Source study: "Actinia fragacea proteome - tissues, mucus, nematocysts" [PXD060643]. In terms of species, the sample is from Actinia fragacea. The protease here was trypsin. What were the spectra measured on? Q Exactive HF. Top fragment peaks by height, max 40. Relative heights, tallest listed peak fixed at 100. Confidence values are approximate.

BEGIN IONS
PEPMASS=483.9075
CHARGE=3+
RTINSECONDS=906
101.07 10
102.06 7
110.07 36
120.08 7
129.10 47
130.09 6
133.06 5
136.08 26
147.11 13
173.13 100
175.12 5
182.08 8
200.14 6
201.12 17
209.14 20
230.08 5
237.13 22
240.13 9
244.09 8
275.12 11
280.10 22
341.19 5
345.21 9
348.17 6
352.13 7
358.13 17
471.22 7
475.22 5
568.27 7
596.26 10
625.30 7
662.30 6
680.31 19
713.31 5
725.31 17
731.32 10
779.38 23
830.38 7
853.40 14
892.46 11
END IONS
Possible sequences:
- SLNDQLVDSHGHK | firm
Modified residues: none; Formula: C60H96N20O22; Bond coverage: 7 of 12; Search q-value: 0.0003; Source protein: Major antigen-like (LOC116302483, A0A6P8IMP2); Residues: 1605-1617
Ions assigned:
101.07  Q immonium
110.07  H immonium
129.10  y1-H2O+
130.09  y1-NH3+
147.11  y1+
173.13  a2+
201.12  b2+
230.08  int(ND)
244.09  int(DQ)
341.19  y3+
358.13  int(NDQ)
471.22  int(LNDQ)
568.27  y10++
625.30  y11++
662.30  y6-H2O+
680.31  y6+
779.38  y7+
892.46  y8+